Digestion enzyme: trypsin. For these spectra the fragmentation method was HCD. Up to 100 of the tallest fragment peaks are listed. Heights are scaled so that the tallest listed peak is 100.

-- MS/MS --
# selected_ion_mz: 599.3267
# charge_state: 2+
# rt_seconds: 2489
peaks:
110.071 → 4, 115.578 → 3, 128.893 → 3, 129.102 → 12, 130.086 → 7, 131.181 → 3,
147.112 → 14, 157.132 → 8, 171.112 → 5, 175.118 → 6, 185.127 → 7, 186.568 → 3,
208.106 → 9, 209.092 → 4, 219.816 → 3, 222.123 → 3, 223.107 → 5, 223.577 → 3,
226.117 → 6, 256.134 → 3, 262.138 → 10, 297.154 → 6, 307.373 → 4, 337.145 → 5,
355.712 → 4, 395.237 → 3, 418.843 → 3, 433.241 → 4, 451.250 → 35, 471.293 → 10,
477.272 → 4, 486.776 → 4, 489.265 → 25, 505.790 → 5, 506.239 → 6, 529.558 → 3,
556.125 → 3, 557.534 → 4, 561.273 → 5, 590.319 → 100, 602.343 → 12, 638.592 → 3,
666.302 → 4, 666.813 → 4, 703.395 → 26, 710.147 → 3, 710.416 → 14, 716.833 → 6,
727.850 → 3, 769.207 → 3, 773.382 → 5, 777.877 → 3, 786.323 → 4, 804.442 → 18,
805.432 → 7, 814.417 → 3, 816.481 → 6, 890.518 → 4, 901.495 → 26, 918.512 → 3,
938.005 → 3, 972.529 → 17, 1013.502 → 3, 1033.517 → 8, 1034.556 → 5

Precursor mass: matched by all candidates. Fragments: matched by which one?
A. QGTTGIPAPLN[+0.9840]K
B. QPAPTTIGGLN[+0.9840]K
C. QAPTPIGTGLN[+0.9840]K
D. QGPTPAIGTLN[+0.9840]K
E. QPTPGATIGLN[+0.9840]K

QPAPTTIGGLN[+0.9840]K (B). Matched b and y ion counts: 2 for A, 11 for B, 7 for C, 2 for D and 5 for E.

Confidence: very high
Peak labels: 147.112 -> y1, 262.138 -> y2, 489.265 -> y5, 602.343 -> y6, 703.395 -> y7, 804.442 -> y8, 901.495 -> y9, 451.250 -> y9^2, 972.529 -> y10, 226.117 -> b2, 297.154 -> b3, 129.102 -> y1-H2O, 130.086 -> y1-NH3, 208.106 -> b2-H2O, 209.092 -> b2-NH3, 1033.517 -> b11-H2O, 590.319 -> prec-H2O^2, 171.112 -> internal IG